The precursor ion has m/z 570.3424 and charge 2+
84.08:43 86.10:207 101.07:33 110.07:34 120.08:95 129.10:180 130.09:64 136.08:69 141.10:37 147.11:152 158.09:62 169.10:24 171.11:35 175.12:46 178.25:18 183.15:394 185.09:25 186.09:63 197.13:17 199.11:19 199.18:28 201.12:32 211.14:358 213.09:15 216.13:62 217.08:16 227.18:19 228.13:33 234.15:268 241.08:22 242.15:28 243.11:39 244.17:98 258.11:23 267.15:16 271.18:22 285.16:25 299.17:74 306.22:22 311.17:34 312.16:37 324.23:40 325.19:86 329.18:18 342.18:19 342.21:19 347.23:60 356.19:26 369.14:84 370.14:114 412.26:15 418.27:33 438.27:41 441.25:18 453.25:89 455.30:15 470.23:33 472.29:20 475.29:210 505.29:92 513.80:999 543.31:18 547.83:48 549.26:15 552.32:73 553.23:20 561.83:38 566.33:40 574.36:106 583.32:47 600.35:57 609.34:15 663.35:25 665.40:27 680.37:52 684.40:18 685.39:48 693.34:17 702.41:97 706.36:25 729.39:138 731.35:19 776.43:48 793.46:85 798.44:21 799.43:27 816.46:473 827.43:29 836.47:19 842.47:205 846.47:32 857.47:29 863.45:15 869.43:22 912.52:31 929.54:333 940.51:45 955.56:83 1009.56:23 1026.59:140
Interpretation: LPLNQVGAISK
Match confidence: 99%
Alternatives: n/a
PTMs: none
Calculated mass: 1138.6710 Da
Matched intensity: 70%
From protein: RNA polymerase sigma factor RpoD (CLI71_08995, A0A0H5B938)
Species: Prevotella intermedia
Observed mass: 1138.670 Da
Annotation: 84.08 is Imm-K-NH3, 86.10 is Imm-L/I, 101.07 is Imm-Q, 129.10 is y1-H2O, 130.09 is y1-NH3, 147.11 is y1, 183.15 is a2, 201.12 is internal IS, 211.14 is b2, 216.13 is y2-H2O, 228.13 is internal LN, 234.15 is y2, 242.15 is internal GAI, 243.11 is internal NQ, 285.16 is internal QVG, 306.22 is b3-H2O, 324.23 is b3, 325.19 is internal PLN, 329.18 is internal GAIS, 342.18 is internal NQV, 347.23 is y3, 356.19 is internal LNQ, 418.27 is y4, 438.27 is b4, 453.25 is internal PLNQ, 475.29 is y5, 505.29 is y10-NH3++, 513.80 is y10++, 552.32 is internal PLNQV, 561.83 is precursor-NH3++, 566.33 is b5, 574.36 is y6, 609.34 is internal PLNQVG, 665.40 is b6, 685.39 is y7-NH3, 702.41 is y7, 776.43 is b8-NH3, 793.46 is b8, 798.44 is y8-H2O, 799.43 is y8-NH3, 816.46 is y8, 912.52 is y9-NH3, 929.54 is y9, 1009.56 is y10-NH3, 1026.59 is y10
Likely also present: NALIEQSPLR [z=2] - 175.12 is y1, 186.09 is b2, 299.17 is b3, 412.26 is b4, 472.29 is y4, 600.35 is y5, 729.39 is y6, 842.47 is y7, 955.56 is y8

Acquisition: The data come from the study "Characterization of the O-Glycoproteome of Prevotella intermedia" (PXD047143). Organism(s): Prevotella intermedia ATCC 25611 = DSM 20706. The peptides come from proteins digested with trypsin. Measured on Orbitrap Fusion Lumos.